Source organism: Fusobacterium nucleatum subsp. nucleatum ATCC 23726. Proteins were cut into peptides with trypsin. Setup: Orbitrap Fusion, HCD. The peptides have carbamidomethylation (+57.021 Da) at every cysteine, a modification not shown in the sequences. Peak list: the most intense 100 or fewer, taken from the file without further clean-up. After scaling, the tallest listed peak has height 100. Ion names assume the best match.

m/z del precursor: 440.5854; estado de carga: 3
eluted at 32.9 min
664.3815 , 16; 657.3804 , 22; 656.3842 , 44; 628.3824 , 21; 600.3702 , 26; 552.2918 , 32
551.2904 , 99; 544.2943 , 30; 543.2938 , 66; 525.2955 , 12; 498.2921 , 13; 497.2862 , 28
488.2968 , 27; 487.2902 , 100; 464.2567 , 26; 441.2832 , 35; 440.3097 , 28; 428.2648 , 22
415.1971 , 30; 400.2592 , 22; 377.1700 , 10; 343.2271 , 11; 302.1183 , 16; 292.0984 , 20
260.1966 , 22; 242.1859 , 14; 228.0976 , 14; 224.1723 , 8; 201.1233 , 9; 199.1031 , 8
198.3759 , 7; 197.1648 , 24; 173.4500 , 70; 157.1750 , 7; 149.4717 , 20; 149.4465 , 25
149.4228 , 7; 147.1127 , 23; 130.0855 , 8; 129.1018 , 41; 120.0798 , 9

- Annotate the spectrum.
  129.1018 y1-H2O; 130.0855 y1-NH3; 147.1127 y1; 224.1723 b2-H2O; 242.1859 b2; 260.1966 y2; 292.0984 SGM[Oxidation] internal; 400.2592 y4-CH4SO; 415.1971 LWD internal; 428.2648 b3; 464.2567 y4; 487.2902 y5-CH4SO; 488.2968 y5-CH4SO M+1; 543.2938 b4; 544.2943 b4 M+1; 551.2904 y5; 552.2918 y5 M+1; 600.3702 y6-CH4SO; 628.3824 a5; 656.3842 b5; 664.3815 y6

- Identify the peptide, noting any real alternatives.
  KLWDILSGM[Oxidation]LK 0.99

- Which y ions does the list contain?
  y1, y2, y4, y5 and y6.

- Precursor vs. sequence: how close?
  Referenced to the computed m/z of 440.5846, the error is +1.9 ppm.